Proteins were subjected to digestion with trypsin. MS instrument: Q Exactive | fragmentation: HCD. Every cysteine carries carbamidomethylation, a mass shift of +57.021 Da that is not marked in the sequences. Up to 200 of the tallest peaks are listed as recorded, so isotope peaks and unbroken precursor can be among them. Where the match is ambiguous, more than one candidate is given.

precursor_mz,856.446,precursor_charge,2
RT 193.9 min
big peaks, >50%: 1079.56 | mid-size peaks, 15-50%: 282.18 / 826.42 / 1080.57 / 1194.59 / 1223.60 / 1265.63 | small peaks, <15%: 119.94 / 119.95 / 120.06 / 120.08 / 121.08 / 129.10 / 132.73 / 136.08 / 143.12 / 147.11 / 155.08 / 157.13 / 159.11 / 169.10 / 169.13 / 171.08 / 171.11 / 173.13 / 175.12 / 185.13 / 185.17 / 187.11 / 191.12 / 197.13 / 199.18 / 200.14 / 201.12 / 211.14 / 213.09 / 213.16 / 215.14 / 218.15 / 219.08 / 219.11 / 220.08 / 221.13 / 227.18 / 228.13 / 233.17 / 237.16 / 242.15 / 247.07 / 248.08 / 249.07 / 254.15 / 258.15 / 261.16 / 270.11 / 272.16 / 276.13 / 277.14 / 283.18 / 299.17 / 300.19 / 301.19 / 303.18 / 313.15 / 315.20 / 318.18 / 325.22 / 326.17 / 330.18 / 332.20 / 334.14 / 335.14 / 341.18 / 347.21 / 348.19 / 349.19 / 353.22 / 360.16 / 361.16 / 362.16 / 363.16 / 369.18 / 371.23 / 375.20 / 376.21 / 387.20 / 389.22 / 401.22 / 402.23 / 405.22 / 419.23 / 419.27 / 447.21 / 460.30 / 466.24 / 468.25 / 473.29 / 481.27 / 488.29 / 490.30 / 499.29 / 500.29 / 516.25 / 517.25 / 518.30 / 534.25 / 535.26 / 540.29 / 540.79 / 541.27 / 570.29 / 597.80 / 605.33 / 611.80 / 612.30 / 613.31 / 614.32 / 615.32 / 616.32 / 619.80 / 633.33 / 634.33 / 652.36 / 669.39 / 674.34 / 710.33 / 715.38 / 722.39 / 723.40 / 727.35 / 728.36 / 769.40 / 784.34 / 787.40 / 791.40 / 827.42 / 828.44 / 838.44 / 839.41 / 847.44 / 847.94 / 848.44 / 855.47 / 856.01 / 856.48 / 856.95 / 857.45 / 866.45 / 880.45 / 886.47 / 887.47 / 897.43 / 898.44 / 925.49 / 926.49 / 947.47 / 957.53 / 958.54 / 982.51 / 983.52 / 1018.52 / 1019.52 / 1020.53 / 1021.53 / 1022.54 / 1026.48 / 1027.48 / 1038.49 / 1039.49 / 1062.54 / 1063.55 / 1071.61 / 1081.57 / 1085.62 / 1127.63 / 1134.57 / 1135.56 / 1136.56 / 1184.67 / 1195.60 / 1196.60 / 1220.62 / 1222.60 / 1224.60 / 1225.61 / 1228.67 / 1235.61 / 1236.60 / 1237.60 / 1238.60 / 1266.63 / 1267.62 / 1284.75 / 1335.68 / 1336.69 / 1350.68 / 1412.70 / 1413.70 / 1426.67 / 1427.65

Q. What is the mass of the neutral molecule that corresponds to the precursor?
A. Computed: 1710.877 Da. Method: (m/z − 1.00728) × 2.

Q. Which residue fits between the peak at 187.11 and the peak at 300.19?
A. Observed 113.08, residue mass 113.08, matched to leucine or isoleucine (L/I).

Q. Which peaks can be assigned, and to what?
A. y9 1079.56, y9 13C 1080.57, b3-H2O 282.18, y10 1194.59, y11 1265.63, y6 826.42, F immonium 120.08, y9 2+ 540.29, y10 13C 1195.60, internal FAD 334.14, y11 13C 1266.63, y5 727.35, b3 300.19, y12 1412.70, y1 175.12, internal SLF 348.19, y8 982.51, internal LF-CO 233.17, internal LF 261.16, y9 13C2 1081.57, y6 13C 827.42, b2 187.11, y9 2+ 13C 540.79, y12 13C 1413.70, internal SLFA 419.23, b6 633.33, internal SL 201.12, y3 466.24, y2 303.18, internal PGVV 353.22, internal FA 219.11, Y immonium 136.08, y9-NH3 1062.54, y5 13C 728.36, internal DPGV 369.18, y7 925.49, y4 613.31, b6-H2O 615.32, b3-H2O 13C 283.18, internal SL-CO 173.13, b2-H2O 169.10, y8 13C 983.52, internal PGV 254.15, internal SLF-H2O 330.18, internal LFA 332.20, b9 886.47, p-NH3 2+ 847.94, b5-H2O 500.29, a2 159.11, a5 490.30, b5 518.30, y9-NH3 13C 1063.55, y10 13C2 1196.60, b6-H2O 13C 616.32, internal DP 213.09, p-NH3 2+ 13C 848.44, internal DPG 270.11, p-H2O 2+ 847.44, b6 13C 634.33, internal FA-CO 191.12, b3 13C 301.19, internal PG 155.08, y10 2+ 597.80, b8 787.40, b9 13C 887.47, y7 13C 926.49, internal FAD 13C 335.14, a6 605.33, F immonium 13C 121.08, internal SLF 13C 349.19

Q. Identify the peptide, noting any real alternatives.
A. VSLFADPGVVNFYQR
Confidence: 99%
Runners-up: none

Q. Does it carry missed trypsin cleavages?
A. The peptide contains none.

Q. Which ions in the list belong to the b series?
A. b2, b3, b5, b6, b8 and b9.